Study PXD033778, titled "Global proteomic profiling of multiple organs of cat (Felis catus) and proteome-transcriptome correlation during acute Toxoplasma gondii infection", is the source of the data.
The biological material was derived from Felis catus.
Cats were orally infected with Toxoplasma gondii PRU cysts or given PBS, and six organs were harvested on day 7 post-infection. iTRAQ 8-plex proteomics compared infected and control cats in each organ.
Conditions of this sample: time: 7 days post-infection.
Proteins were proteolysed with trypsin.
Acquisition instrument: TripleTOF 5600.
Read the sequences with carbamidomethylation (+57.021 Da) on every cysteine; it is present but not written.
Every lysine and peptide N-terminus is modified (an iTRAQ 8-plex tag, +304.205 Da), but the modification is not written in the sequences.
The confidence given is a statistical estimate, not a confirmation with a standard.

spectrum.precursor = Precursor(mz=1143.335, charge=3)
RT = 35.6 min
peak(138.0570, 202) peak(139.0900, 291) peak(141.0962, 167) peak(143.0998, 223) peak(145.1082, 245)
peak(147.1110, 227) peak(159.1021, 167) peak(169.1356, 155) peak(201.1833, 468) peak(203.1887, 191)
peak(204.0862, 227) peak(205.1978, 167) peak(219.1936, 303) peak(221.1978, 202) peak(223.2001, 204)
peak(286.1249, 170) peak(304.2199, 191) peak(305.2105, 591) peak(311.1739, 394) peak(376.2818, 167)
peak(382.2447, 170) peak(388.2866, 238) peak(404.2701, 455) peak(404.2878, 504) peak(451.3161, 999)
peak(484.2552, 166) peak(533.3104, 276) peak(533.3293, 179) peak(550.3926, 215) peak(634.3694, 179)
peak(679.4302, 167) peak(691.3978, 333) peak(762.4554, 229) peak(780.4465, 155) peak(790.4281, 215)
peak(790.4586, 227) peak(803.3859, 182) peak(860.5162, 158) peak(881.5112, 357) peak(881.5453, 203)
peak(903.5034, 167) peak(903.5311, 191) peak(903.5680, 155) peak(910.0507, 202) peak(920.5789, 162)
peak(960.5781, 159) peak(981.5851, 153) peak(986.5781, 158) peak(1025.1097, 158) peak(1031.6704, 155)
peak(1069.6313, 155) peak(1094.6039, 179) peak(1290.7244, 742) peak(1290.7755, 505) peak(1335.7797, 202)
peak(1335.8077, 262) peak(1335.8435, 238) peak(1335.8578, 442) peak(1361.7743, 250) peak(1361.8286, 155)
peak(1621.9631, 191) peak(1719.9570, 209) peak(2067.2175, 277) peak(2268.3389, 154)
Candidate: VETGVLKPGMVVTFAPVNVTTEVK (99%)
PTMs: only the fixed ones | Formula: C135[13C]21H263N36[15N]3O43S | Share of listed intensity explained: 43% | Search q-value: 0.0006 | Residues the ladder does not order: P8-V11, P16-V19
Labelled peaks:
peak(138.0570, 202) [unknown] peak(139.0900, 291) [unknown] peak(141.0962, 167) [unknown] peak(143.0998, 223) [unknown] peak(145.1082, 245) [unknown]
peak(147.1110, 227) [unknown] peak(159.1021, 167) [unknown] peak(169.1356, 155) [unknown] peak(201.1833, 468) [unknown] peak(203.1887, 191) [unknown]
peak(204.0862, 227) [unknown] peak(205.1978, 167) [unknown] peak(219.1936, 303) [unknown] peak(221.1978, 202) [unknown] peak(223.2001, 204) [unknown]
peak(286.1249, 170) [unknown] peak(304.2199, 191) [unknown] peak(305.2105, 591) [tag ion] peak(311.1739, 394) [int. PVN] peak(376.2818, 167) [a1]
peak(382.2447, 170) [unknown] peak(388.2866, 238) [unknown] peak(404.2701, 455) [unknown] peak(404.2878, 504) [b1] peak(451.3161, 999) [y1]
peak(484.2552, 166) [int. PGMVV] peak(533.3104, 276) [unknown] peak(533.3293, 179) [b2] peak(550.3926, 215) [y2] peak(634.3694, 179) [b3]
peak(679.4302, 167) [y3] peak(691.3978, 333) [b4] peak(762.4554, 229) [y4-H2O] peak(780.4465, 155) [unknown] peak(790.4281, 215) [unknown]
peak(790.4586, 227) [b5] peak(803.3859, 182) [unknown] peak(860.5162, 158) [b11++] peak(881.5112, 357) [y5] peak(881.5453, 203) [unknown]
peak(903.5034, 167) [unknown] peak(903.5311, 191) [b6] peak(903.5680, 155) [unknown] peak(910.0507, 202) [b12++] peak(920.5789, 162) [unknown]
peak(960.5781, 159) [b13++] peak(981.5851, 153) [unknown] peak(986.5781, 158) [unknown] peak(1025.1097, 158) [b14-H2O++] peak(1031.6704, 155) [unknown]
peak(1069.6313, 155) [b15++] peak(1094.6039, 179) [unknown] peak(1290.7244, 742) [unknown] peak(1290.7755, 505) [y9] peak(1335.7797, 202) [unknown]
peak(1335.8077, 262) [unknown] peak(1335.8435, 238) [b7] peak(1335.8578, 442) [unknown] peak(1361.7743, 250) [y10] peak(1361.8286, 155) [unknown]
peak(1621.9631, 191) [unknown] peak(1719.9570, 209) [unknown] peak(2067.2175, 277) [b14] peak(2268.3389, 154) [unknown]